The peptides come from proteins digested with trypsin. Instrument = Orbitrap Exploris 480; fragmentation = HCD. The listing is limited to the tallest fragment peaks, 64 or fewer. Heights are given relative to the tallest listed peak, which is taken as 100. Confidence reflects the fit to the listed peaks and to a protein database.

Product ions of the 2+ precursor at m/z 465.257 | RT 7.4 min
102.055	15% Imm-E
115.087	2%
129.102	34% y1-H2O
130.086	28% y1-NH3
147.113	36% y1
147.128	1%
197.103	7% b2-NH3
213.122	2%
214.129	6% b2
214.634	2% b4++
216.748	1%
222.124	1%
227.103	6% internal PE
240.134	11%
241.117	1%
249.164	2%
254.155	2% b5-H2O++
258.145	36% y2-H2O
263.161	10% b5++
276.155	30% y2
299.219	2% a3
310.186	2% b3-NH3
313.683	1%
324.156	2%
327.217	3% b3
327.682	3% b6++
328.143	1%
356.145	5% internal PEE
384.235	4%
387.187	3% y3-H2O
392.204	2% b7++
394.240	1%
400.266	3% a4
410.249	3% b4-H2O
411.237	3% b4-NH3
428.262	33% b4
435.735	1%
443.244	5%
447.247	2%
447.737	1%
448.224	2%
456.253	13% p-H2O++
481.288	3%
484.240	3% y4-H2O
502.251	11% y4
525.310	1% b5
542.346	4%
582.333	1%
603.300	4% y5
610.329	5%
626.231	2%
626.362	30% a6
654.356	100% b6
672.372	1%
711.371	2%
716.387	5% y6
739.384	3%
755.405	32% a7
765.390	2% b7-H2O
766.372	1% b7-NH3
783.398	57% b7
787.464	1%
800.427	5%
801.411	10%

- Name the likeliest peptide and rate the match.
  GRITPEEK
How sure: very strong, 99%
Also possible: none close